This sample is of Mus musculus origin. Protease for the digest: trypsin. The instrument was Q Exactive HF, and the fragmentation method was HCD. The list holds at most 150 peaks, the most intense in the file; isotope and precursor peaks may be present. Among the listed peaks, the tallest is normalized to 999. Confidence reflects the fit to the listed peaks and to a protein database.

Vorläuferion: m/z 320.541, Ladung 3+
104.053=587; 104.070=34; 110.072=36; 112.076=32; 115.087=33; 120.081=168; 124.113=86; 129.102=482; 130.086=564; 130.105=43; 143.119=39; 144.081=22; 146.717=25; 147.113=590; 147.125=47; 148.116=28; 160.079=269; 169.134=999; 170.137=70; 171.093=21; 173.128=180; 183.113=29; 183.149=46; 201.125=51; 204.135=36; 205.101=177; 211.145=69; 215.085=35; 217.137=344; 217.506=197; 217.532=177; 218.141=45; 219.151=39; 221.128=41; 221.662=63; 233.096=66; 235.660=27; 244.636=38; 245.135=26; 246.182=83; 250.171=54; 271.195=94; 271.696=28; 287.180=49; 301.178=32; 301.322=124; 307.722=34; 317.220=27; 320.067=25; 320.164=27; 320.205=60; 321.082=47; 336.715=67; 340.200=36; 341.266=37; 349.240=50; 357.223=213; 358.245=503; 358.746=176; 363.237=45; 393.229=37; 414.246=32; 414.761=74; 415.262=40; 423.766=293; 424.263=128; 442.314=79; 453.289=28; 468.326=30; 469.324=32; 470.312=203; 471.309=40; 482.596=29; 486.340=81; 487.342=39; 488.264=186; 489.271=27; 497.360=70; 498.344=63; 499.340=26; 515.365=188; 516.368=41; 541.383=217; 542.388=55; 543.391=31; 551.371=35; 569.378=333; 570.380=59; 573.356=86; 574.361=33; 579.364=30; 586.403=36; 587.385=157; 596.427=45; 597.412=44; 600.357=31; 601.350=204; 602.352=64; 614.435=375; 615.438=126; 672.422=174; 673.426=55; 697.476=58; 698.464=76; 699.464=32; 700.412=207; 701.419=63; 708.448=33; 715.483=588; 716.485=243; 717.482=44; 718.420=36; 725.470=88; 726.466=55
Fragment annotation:
147.113	y1 +K
246.182	y2 +V
515.365	y4 +RI
614.435	y5 +V
307.722	y5²⁺
715.483	y6 +T
358.245	y6²⁺
423.766	y7²⁺ +M
601.350	b5
301.178	b5²⁺
129.102	y1-H2O
130.086	y1-NH3
497.360	y4-H2O
498.344	y4-NH3
597.412	y5-NH3
697.476	y6-H2O
349.240	y6-H2O²⁺
414.761	y7-H2O²⁺
217.137	a2
573.356	a5
173.128	internal TV-CO
183.113	internal TV-H2O
201.125	internal TV
205.101	internal MT-CO
215.085	internal MT-H2O
233.096	internal MT
357.223	internal TVR
468.326	internal VRIV
470.312	internal TVRI
488.264	internal MTVR
104.053	imm. M
130.105	y1-H2O M+1
148.116	y1 M+1
218.141	a2 M+1
358.746	y6²⁺ M+1
415.262	y7-H2O²⁺ M+1
489.271	internal MTVR M+1
516.368	y4 M+1
574.361	a5 M+1
602.352	b5 M+1
615.438	y5 M+1
716.485	y6 M+1
Best hit: LMTVRIVK, almost certain, 99%
Modified residues: none
Bonds covered: 7 of 7
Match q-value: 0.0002
Neutral mass: 958.601 Da
Order not shown by the fragments: none